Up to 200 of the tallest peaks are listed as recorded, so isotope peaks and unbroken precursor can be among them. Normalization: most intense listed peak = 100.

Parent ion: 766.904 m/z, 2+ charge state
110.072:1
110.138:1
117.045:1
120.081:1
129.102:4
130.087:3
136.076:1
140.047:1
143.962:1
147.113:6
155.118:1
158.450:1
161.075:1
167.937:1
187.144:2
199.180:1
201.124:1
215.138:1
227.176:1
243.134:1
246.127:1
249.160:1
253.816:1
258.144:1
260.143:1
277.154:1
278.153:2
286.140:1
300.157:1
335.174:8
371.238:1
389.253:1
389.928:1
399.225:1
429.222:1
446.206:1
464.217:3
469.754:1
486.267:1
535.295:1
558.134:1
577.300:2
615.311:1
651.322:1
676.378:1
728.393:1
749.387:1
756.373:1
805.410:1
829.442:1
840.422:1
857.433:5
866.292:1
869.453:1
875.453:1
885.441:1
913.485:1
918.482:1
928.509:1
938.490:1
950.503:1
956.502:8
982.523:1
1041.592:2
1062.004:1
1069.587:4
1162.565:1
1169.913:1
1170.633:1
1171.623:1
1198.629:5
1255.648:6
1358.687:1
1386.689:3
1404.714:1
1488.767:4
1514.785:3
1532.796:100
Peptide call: TLRDELEVIEGMK
ID confidence: secure, 99%
Monoisotopic mass: 1531.7916 Da
Intensity explained: 89%
Backbone bonds with an ion: 11 of 12
Protein: Heat shock protein 60 (NEMVEDRAFT_v1g178049, A7RHS7)
Residues: 216-228
Taxon: Nematostella vectensis
Measured neutral mass: 1531.793 Da
Assigned peaks: 129.102 is y1-18, 130.087 is y1-17, 147.113 is y1, 187.144 is a2, 215.138 is b2, 260.143 is y2-18, 278.153 is y2, 300.157 is internal-IEG, 335.174 is y3, 371.238 is b3, 399.225 is internal-VIEG, 429.222 is b7(2+), 446.206 is y4-18, 464.217 is y4, 469.754 is b8-18(2+), 486.267 is b4, 535.295 is b9(2+), 577.300 is y5, 615.311 is b5, 651.322 is y11-17(2+), 728.393 is b6, 805.410 is y7, 829.442 is a7, 857.433 is b7, 928.509 is a8, 938.490 is b8-18, 956.502 is b8, 1041.592 is a9, 1069.587 is b9, 1162.565 is y10, 1170.633 is a10, 1198.629 is b10, 1255.648 is b11, 1386.689 is b12, 1532.796 is prec

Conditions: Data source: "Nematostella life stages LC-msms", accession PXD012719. The analysed material came from Nematostella vectensis. Proteins were proteolysed with trypsin. MS/MS acquired on Q Exactive. The software merged each recognised isotope cluster into one peak at charge 1.